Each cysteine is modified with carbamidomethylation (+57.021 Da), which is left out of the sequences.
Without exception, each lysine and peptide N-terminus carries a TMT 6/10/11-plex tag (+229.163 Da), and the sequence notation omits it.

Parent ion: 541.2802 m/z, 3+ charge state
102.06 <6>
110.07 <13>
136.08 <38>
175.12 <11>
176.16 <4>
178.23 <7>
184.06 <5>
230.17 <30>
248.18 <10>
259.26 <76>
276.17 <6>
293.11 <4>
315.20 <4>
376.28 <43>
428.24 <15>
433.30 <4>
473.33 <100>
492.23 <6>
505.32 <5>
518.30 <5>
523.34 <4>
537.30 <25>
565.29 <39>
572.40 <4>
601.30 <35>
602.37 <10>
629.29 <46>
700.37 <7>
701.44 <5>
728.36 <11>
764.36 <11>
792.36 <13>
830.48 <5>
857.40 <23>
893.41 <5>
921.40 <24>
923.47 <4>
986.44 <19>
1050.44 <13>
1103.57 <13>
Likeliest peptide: M(+15.99)DHYEEVPK
Confidence in the match: firm
Modified residues: oxidation on M1; Formula: C66[13C]8H114N14[15N]2O22S; Matched intensity: 72%; Backbone bonds with an ion: 7 of 8; Species: Bacillus subtilis; Peptide ends: one end was not made by the enzyme; Order not fixed by the main ion series: M1-D2
Fragment assignments: [(473.33, "y2"), (629.29, "b3"), (376.28, "y1"), (565.29, "b3-CH4SO"), (136.08, "Y immonium"), (601.30, "a3"), (230.17, "whole tag"), (921.40, "b5"), (857.40, "b5-CH4SO"), (986.44, "b6-CH4SO"), (428.24, "b2-CH4SO"), (110.07, "H immonium"), (1050.44, "b6"), (792.36, "b4"), (764.36, "a4"), (728.36, "b4-CH4SO"), (492.23, "b2"), (102.06, "E immonium"), (830.48, "y5"), (893.41, "a5"), (701.44, "y4"), (572.40, "y3"), (293.11, "internal YE")]

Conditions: Species sampled: Bacillus subtilis PY79. Spores lysed in 8 M urea, reduced with TCEP, alkylated with chloroacetamide, digested with LysC and trypsin, C18 desalted, TMT10plex labelled, high-pH reversed-phase fractionated into 8 fractions; nano-UPLC C18 with Orbitrap Fusion Lumos HCD data-dependent acquisition. Conditions of this sample: strain: PY79; material: mature spores; extract: high pH reversed-phase peptide fraction; fraction: 1. The peptides result from digestion with trypsin.